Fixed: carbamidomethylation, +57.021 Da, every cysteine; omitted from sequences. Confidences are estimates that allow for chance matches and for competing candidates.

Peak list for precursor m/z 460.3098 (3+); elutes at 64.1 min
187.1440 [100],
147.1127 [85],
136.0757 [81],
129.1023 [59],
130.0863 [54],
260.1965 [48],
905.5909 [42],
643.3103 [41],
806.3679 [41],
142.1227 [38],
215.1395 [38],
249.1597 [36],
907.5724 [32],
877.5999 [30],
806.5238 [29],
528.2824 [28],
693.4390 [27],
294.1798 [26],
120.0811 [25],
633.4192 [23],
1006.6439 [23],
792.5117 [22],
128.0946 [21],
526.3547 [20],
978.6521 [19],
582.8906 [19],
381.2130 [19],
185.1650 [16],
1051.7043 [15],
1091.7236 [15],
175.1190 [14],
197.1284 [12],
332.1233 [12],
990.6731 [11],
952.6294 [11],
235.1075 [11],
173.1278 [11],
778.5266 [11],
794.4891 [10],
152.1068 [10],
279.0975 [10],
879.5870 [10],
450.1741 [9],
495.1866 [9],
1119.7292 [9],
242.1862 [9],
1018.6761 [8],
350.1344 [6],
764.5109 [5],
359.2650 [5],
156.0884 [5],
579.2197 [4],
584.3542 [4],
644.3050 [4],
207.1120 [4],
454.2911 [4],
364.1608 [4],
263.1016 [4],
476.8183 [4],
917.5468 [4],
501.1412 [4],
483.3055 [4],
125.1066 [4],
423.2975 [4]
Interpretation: ITIVNRPLLVLK 99%
Mods: none | Molecular formula: C65H119N17O15 | Monoisotopic mass: 1377.9072 Da | Error: +0.3 ppm | Bond coverage: 9 of 11 | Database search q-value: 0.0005 | Protein's organism: Dreissena polymorpha | Neutral mass: 1377.908 Da | Stretches of unproven order: N5-P7
Interpreted peaks:
  129.1023 y1-H2O
  130.0863 y1-NH3
  147.1127 y1
  187.1440 a2
  197.1284 b2-H2O
  215.1395 b2
  242.1862 y2-H2O
  260.1965 y2
  359.2650 y3
  423.2975 internal PLLV
  454.2911 b8++
  476.8183 y8++
  483.3055 internal IVNR
  526.3547 y9++
  582.8906 y10++
  633.4192 y11++
  794.4891 b7
  907.5724 b8
  952.6294 y8
  1051.7043 y9
  1091.7236 a10
  1119.7292 b10

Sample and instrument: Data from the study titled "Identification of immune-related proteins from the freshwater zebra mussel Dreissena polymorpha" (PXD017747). The sample derives from Dreissena polymorpha. Digested with trypsin. The data come from Q Exactive HF.